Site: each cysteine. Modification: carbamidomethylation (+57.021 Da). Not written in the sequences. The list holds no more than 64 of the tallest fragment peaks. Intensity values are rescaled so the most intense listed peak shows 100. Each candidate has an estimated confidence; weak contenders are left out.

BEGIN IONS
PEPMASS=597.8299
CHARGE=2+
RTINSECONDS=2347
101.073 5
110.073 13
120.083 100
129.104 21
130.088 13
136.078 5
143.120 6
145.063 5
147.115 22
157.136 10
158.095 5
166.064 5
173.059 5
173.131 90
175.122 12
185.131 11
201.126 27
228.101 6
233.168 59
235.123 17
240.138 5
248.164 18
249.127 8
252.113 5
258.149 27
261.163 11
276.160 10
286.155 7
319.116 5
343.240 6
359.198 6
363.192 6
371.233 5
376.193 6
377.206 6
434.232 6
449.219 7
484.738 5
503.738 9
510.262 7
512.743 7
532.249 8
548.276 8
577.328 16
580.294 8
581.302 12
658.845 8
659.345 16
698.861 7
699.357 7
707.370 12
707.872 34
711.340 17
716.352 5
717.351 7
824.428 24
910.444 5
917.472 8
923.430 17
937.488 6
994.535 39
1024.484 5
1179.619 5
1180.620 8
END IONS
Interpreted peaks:
y1	147.12
y2	276.16
y3	363.19
y4	434.23
y5	548.28
y6	711.34
y7	824.43
y9	994.54
b2	201.13
b3	258.15
b4	371.23
y1-H2O	129.10
y1-NH3	130.09
b3-H2O	240.14
a2	173.13
a4	343.24
imm Y	136.08
Suggested sequence: TVGIIYNASEK
Est. probability: 0.99
Modifications: none
Chemical formula: C53H87N13O18
Calculated monoisotopic mass: 1193.6292 Da
Error: +13.4 ppm
Intensity explained: 37%
Neutral mass: 1193.645 Da
Order taken from the database: T1-V2
Probably mixed in: FIDPHNKNELASFEK, 3+, precursor 596.98. Ions: b2 261.16, b3 376.19, y4 510.26, y5 581.30, y10 1179.62

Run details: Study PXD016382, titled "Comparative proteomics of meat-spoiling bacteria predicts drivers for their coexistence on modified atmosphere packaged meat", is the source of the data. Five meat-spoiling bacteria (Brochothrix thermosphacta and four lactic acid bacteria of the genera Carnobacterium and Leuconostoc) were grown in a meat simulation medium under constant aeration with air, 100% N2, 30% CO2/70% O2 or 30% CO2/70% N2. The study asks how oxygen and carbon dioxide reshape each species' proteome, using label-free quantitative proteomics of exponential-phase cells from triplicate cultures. Sample details: material: bacterial cells; medium: meat simulation medium; time: exponential growth phase. Proteolysis: trypsin. Instrument and fragmentation method: Q Exactive HF-X, HCD.